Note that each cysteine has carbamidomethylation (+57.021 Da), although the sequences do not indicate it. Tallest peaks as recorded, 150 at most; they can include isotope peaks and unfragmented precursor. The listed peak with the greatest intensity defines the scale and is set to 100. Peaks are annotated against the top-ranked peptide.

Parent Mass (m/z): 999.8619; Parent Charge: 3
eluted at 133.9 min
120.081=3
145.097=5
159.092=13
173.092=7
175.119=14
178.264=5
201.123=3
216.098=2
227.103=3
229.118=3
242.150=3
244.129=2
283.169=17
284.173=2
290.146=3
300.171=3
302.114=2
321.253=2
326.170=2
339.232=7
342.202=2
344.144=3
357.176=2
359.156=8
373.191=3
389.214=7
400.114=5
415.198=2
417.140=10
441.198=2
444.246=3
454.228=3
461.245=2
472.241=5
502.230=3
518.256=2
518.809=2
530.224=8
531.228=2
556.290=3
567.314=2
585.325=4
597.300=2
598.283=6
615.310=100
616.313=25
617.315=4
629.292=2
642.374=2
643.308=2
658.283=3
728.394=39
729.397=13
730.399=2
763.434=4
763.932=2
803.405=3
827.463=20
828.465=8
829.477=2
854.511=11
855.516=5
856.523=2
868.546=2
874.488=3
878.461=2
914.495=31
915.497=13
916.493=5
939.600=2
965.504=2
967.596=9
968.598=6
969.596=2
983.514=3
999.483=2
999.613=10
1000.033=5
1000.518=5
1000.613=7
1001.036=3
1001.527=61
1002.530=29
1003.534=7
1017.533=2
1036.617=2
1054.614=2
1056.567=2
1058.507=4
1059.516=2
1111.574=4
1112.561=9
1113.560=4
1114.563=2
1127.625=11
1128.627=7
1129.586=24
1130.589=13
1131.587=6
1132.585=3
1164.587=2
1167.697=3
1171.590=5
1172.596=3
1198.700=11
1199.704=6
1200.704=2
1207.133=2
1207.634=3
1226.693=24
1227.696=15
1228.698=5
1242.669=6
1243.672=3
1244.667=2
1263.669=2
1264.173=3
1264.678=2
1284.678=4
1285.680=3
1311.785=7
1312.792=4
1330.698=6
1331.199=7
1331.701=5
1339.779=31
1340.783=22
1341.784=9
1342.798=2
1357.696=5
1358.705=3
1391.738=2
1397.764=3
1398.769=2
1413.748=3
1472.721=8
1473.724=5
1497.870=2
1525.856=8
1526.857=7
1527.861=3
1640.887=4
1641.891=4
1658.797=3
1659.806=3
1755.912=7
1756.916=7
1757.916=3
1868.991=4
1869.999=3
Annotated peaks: 145.10 a2, 159.09 Imm-W, 173.09 b2, 175.12 y1, 201.12 internal-DI-CO, 216.10 internal-QS, 227.10 internal-PE, 229.12 internal-DI, 242.15 internal-LQ, 244.13 b3, 290.15 y2, 300.17 internal-LW, 302.11 internal-WD, 326.17 internal-PEV, 342.20 internal-DIL, 344.14 internal-DDL, 357.18 internal-DLQ, 359.16 b4, 373.19 internal-LCV, 389.21 y3, 415.20 internal-LWD, 417.14 internal-WDD, 441.20 internal-PEVD, 444.25 a5, 454.23 b5-H2O, 472.24 b5, 518.26 y4, 530.22 internal-LWDD, 531.23 internal-LWDD 13C, 556.29 y10-H2O++, 567.31 b6-H2O, 585.33 b6, 597.30 y5-H2O, 598.28 y5-NH3, 615.31 y5, 616.31 y5 13C, 617.32 y5 13C2, 728.39 y6, 729.40 y6 13C, 730.40 y6 13C2, 763.43 b13++, 763.93 b13++ 13C, 827.46 y7, 828.47 y7 13C, 854.51 b8, 855.52 b8 13C, 856.52 b8 13C2, 878.46 b15++, 914.50 y8, 915.50 y8 13C, 916.49 y8 13C2, 939.60 a9, 967.60 b9, 968.60 b9 13C, 969.60 b9 13C2, 983.51 y9-H2O, 1001.53 y9, 1002.53 y9 13C, 1003.53 y9 13C2, 1111.57 y10-H2O, 1112.56 y10-NH3, 1113.56 y10-NH3 13C, 1114.56 y10-NH3 13C2, 1127.63 b10, 1128.63 b10 13C, 1129.59 y10, 1130.59 y10 13C, 1131.59 y10 13C2, 1132.59 y10 13C3, 1198.70 a11, 1199.70 a11 13C, 1200.70 a11 13C2, 1207.13 y20++, 1207.63 y20++ 13C, 1226.69 b11, 1227.70 b11 13C, 1228.70 b11 13C2, 1242.67 y11, 1243.67 y11 13C, 1244.67 y11 13C2, 1263.67 y21++, 1264.17 y21++ 13C, 1264.68 y21++ 13C2, 1311.79 a12, 1312.79 a12 13C, 1339.78 b12, 1340.78 b12 13C, 1341.78 b12 13C2, 1342.80 b12 13C3, 1357.70 y12, 1358.71 y12 13C, 1472.72 y13, 1473.72 y13 13C, 1497.87 a13, 1525.86 b13, 1526.86 b13 13C, 1527.86 b13 13C2, 1640.89 b14, 1641.89 b14 13C, 1658.80 y14, 1659.81 y14 13C, 1755.91 b15, 1756.92 b15 13C, 1757.92 b15 13C2, 1868.99 b16, 1870.00 b16 13C
Putative peptide: TAADILLRLCVLWDDLQSSVIPEVDR, 0.99
Elemental formula: C132H217N35O42S
Explained intensity: 84%
Bond coverage: 23 of 25
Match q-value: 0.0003
From protein: Condensin complex subunit 3 (YCG1, Q06680)
Protein's organism: Saccharomyces cerevisiae
Order taken from the database: T1-A2, L7-R8

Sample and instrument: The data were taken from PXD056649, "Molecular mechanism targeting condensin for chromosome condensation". Sample origin: Saccharomyces cerevisiae. Sample conditions: material: recombinant full-length Sgo1 with condensin holo-complex; treatment: BS3 crosslinking; extract: gel band, GluC then trypsin digest. The proteins were cleaved with trypsin. The experiment used Orbitrap Fusion Lumos as its mass spectrometer.